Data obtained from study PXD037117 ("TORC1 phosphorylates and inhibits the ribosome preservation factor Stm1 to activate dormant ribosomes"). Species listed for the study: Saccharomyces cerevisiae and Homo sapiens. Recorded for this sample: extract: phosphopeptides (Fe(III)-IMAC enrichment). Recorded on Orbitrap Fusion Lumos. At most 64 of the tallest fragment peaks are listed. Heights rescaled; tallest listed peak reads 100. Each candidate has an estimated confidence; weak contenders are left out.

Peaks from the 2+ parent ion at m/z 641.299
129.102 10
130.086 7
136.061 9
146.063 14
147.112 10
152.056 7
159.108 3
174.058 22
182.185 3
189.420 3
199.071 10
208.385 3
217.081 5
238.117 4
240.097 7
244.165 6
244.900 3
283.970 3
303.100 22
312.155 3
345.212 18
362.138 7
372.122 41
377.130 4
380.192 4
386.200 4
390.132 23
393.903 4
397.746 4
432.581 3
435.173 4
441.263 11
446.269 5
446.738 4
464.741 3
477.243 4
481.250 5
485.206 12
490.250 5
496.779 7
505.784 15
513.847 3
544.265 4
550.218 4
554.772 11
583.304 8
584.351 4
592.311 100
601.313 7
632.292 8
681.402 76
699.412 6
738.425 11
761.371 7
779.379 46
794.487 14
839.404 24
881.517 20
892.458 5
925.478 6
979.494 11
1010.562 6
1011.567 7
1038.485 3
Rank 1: [Acetyl]-MESLPRT[Phospho]PTK (98%)
Modified residues: acetylation on the N-terminus and phosphorylation on T7
Elemental formula: C51H89N14O20PS
Monoisotopic mass: 1280.5836 Da
Share of listed intensity explained: 80%
Bonds covered: 6 of 9
Neutral mass: 1280.583 Da
Residues the ladder does not order: P5-T7, P8-T9
Fragment annotation:
y(1)-H2O: 129.10
y(1)-NH3: 130.09
a(1): 146.06
y(1): 147.11
b(1): 174.06
int(ES-H2O): 199.07
int(ES): 217.08
b(2): 303.10
y(3): 345.21
a(3): 362.14
b(3)-H2O: 372.12
b(3): 390.13
y(7)-H3PO4 2+: 397.75
int(PRT[Phospho]): 435.17
y(8)-H3PO4 2+: 441.26
y(7) 2+: 446.74
y(8)-H2O 2+: 481.25
b(4)-H2O: 485.21
y(8) 2+: 490.25
y(9)-H3PO4 2+: 505.78
y(9) 2+: 554.77
y(5)-H3PO4: 584.35
prec-H3PO4 2+: 592.31
prec-H2O 2+: 632.29
y(6)-H3PO4: 681.40
y(6)-H2O: 761.37
y(6): 779.38
y(7)-H3PO4: 794.49
b(7)-H3PO4: 839.40
y(8)-H3PO4: 881.52
y(7): 892.46
y(8): 979.49
y(9)-H3PO4: 1010.56
y(9)-H3PO4 M+1: 1011.57